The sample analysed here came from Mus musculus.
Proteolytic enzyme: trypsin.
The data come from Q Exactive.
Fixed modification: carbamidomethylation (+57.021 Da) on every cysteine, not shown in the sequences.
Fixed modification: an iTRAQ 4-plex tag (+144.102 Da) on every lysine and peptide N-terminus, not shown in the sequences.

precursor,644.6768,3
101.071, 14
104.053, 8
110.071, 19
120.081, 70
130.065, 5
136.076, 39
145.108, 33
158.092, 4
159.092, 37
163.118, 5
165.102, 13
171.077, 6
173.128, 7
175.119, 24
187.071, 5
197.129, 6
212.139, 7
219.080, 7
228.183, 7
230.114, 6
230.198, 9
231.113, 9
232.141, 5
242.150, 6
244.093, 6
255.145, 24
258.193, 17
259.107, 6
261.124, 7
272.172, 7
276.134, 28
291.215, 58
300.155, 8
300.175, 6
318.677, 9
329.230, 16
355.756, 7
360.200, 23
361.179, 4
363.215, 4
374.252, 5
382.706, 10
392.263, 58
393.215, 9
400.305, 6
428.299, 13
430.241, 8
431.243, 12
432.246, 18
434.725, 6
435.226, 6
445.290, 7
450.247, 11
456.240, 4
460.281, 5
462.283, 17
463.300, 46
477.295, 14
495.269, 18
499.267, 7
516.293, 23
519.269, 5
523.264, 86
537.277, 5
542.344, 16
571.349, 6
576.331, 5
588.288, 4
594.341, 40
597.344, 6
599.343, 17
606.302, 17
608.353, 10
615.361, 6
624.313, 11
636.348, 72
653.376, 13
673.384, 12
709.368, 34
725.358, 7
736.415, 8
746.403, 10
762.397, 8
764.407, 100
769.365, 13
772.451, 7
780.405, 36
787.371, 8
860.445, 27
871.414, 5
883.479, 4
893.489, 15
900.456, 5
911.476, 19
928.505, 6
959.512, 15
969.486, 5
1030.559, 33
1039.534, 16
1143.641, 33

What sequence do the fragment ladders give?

Precursor m/z 644.6768 at 3+ works out to 1931.009 Da neutral mass.

With water plus a proton (19.018) as the starting point, the y ladder from the C-terminus reads:
y1 291.215: +272.197 = K(+144.10)
y2 392.263: +101.048 = T
y3 463.300: +71.037 = A
y4 594.341: +131.041 = M
y5 709.368: +115.027 = D
y6 780.405: +71.037 = A
y7 893.489: +113.084 = L/I
Last y -> MH+ (whole peptide): 1038.53 = a gap of unknown composition

b series, N-terminal residue first, counted from a proton (1.007):
b1 232.141: +231.134 = S with the terminal +144.10
b2 360.200: +128.059 = Q
b3 523.264: +163.064 = Y
b4 636.348: +113.084 = L/I
b5 764.407: +128.059 = Q
b6 911.476: +147.069 = F
b7 1039.534: +128.058 = Q

Result: SQYLQFQLADMATK, 1931.007 Da (calculated). Caveat: nothing in these steps tells L from I.

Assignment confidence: 99%
Interpreted peaks:
291.215,y(1)
392.263,y(2)
463.300,y(3)
594.341,y(4)
709.368,y(5)
780.405,y(6)
893.489,y(7)
232.141,b(1)
360.200,b(2)
523.264,b(3)
636.348,b(4)
764.407,b(5)
911.476,b(6)
1039.534,b(7)
374.252,y(2)-H2O
445.290,y(3)-H2O
576.331,y(4)-H2O
762.397,y(6)-H2O
746.403,b(5)-H2O
495.269,a(3)
608.353,a(4)
736.415,a(5)
883.479,a(6)
187.071,internal AD
242.150,internal LQ
276.134,internal QF
300.155,internal LAD
101.071,Q immonium
104.053,M immonium
120.081,F immonium
136.076,Y immonium
145.108,cleaved tag